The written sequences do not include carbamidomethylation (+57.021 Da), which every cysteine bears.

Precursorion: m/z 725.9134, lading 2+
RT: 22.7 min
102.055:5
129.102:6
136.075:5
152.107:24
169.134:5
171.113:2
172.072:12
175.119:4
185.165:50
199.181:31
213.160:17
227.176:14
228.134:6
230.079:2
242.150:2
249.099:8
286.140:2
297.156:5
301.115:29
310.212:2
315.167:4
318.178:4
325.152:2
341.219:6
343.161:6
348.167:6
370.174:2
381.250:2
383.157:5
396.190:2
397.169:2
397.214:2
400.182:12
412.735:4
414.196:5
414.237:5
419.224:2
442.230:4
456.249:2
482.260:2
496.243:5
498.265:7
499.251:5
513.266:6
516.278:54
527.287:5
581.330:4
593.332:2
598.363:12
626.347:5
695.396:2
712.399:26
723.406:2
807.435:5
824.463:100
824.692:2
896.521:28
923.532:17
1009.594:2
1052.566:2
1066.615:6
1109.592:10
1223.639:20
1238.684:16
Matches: {"IVGDGIAIK[Crotonyl]PTGNK": "90%"}
Mods: crotonylation on K9; Share of listed intensity explained: 37%; Backbone bonds with an ion: 8 of 13
Marked peaks: y5 (516.278), a2 (185.165), y8 (896.521), y6 (712.399), b2 (213.160), y12 (1238.684), y5-18 (498.265), y1-18 (129.102), internal GDGI (343.161), b7 (626.347), a5 (414.237), y5-17 (499.251), b5 (442.230), y3 (318.178), internal AIK[Crotonyl] (381.250), internal GDG (230.079), internal PTGN (370.174), internal DGI (286.140), internal GIA (242.150), y4 (419.224)

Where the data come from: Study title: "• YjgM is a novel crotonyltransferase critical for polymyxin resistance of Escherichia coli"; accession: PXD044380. Sample source (organism): Escherichia coli. Conditions of this sample: material: whole-cell protein; genotype: wild type; extract: crotonyl-lysine peptide enrichment. The proteins were cleaved with trypsin. The instrument was Q Exactive, and the fragmentation method was HCD.